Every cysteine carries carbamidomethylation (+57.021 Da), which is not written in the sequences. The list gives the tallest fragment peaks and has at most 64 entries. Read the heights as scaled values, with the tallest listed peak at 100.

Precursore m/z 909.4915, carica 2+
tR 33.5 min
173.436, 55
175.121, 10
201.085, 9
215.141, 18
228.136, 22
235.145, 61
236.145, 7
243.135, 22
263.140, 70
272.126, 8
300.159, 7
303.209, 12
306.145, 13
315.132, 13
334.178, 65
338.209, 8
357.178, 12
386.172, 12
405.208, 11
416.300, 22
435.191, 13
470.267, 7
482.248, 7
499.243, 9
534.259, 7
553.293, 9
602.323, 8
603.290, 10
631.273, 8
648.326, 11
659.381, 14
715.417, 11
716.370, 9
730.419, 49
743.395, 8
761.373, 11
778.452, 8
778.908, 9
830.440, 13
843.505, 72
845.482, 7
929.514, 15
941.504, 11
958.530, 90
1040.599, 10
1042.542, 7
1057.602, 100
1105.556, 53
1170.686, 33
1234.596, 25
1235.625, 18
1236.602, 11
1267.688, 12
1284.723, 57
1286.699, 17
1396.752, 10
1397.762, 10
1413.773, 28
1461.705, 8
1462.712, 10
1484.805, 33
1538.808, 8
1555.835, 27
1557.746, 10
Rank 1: VYAAENLVDLANELRK, confident
Modifications: none
Molecular formula: C80H132N22O26
Intensity explained: 69%
Source protein: Uncharacterized protein (HMPREF0397_0003, D5R9W8)
Residues: 206-221
Species: Fusobacterium nucleatum
Measured neutral mass: 1816.968 Da
Order not shown by the fragments: V1-Y2, N12-E13, R15-K16
Peak assignments: 201.09 = internal AE | 215.14 = internal EL-CO | 228.14 = internal NL | 235.15 = a2 | 236.15 = a2 iso1 | 243.14 = internal EL | 263.14 = b2 | 272.13 = internal AAE | 303.21 = y2 | 306.15 = internal YAA | 315.13 = internal AEN | 334.18 = b3 | 357.18 = internal ENL | 405.21 = b4 | 416.30 = y3 | 534.26 = b5 | 631.27 = b6-NH3 | 659.38 = y5 | 730.42 = y6 | 761.37 = b7 | 843.51 = y7 | 941.50 = y8-NH3 | 958.53 = y8 | 1057.60 = y9 | 1170.69 = y10 | 1267.69 = y11-NH3 | 1284.72 = y11 | 1396.75 = y12-NH3 | 1397.76 = y12-NH3 iso1 | 1413.77 = y12 | 1484.81 = y13 | 1538.81 = y14-NH3 | 1555.84 = y14

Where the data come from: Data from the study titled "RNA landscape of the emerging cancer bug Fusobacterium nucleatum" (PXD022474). In terms of species, the sample is from Fusobacterium nucleatum subsp. nucleatum ATCC 23726. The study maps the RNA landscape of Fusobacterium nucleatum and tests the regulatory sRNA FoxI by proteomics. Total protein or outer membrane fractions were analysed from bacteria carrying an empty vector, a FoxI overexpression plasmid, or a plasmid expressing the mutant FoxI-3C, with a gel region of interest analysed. Conditions of this sample: strain: ATCC 23726. Digestion of the proteins employed trypsin. The instrument was Orbitrap Fusion, and the fragmentation method was HCD.